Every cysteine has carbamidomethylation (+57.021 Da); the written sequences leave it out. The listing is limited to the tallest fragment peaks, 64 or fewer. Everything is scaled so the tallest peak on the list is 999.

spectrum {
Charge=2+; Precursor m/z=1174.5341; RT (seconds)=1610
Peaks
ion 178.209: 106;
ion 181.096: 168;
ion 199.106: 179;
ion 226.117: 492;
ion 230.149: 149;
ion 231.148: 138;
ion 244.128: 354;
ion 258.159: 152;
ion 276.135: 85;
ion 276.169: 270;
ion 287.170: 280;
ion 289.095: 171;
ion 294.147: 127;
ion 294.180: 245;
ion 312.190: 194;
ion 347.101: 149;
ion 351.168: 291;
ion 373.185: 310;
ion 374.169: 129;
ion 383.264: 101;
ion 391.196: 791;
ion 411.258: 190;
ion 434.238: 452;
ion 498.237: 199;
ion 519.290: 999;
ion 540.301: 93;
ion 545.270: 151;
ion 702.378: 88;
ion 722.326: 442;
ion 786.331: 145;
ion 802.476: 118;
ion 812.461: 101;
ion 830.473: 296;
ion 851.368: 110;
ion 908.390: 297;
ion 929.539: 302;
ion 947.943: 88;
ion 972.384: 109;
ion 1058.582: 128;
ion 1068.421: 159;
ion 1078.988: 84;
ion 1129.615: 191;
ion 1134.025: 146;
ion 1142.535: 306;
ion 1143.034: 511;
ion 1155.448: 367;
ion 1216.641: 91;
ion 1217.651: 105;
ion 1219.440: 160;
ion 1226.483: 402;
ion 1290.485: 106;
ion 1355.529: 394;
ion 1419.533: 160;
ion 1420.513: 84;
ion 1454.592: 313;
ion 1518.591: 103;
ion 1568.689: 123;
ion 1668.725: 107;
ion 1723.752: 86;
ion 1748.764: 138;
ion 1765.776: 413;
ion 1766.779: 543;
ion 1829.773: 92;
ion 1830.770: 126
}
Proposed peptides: {"KFDKPTIVEASCGECQFGM[Oxidation]K": "very high, 99%"}
Modifications: oxidation on M19
Molecular formula: C100H158N26O33S3
Calculated mass: 2347.0647 Da
Matched intensity: 81%
Backbone bonds with an ion: 13 of 19
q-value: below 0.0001
Protein: Glutaminyl-tRNA synthetase (Fjoh_1741, A5FJ48)
Measured neutral mass: 2347.054 Da
Residues whose order the peaks leave open: K1-F2, P5-I7, G13-E14, C15-Q16, M19-K20
Matched peaks: {"y2 +M[Oxidation]K": 294.147, "y3 +G": 351.168, "y4 +F": 498.237, "y6 +CQ": 786.331, "y8 +GE": 972.384, "y10 +SC": 1219.440, "y11 +A": 1290.485, "y12 +E": 1419.533, "y13 +V": 1518.591, "y16 +PTI": 1829.773, "b2 +KF": 276.169, "b3 +D": 391.196, "b4 +K": 519.290, "b7 +PTI": 830.473, "b8 +V": 929.539, "b9 +E": 1058.582, "b10 +A": 1129.615, "b11 +S": 1216.641, "y2-CH4SO": 230.149, "y2-H2O": 276.135, "y3-CH4SO": 287.170, "y4-CH4SO": 434.238, "y6-CH4SO": 722.326, "y7-CH4SO": 851.368, "y8-CH4SO": 908.390, "y9-CH4SO": 1068.421, "y10-CH4SO": 1155.448, "y11-CH4SO": 1226.483, "y12-CH4SO": 1355.529, "y13-CH4SO": 1454.592, "y15-CH4SO": 1668.725, "y16-CH4SO": 1765.776, "b2-H2O": 258.159, "b3-H2O": 373.185, "b3-NH3": 374.169, "b7-H2O": 812.461, "a7": 802.476, "prec-CH4SO++": 1142.535, "internal PTI-H2O": 294.180, "internal PTI": 312.190, "internal CGE": 347.101, "internal PTIV": 411.258, "internal PTIVE": 540.301, "prec-CH4SO++ isotope": 1143.034, "b11 isotope": 1217.651, "y16-CH4SO isotope": 1766.779, "y16 isotope": 1830.770}

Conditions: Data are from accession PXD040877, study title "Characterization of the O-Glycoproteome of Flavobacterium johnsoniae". The sample material stems from Flavobacterium johnsoniae UW101. Experimental condition: strain: UW101; material: soluble fraction; extract: SDS-PAGE gel bands, trypsin digest. The digesting enzyme was trypsin. Which instrument? Orbitrap Fusion Lumos.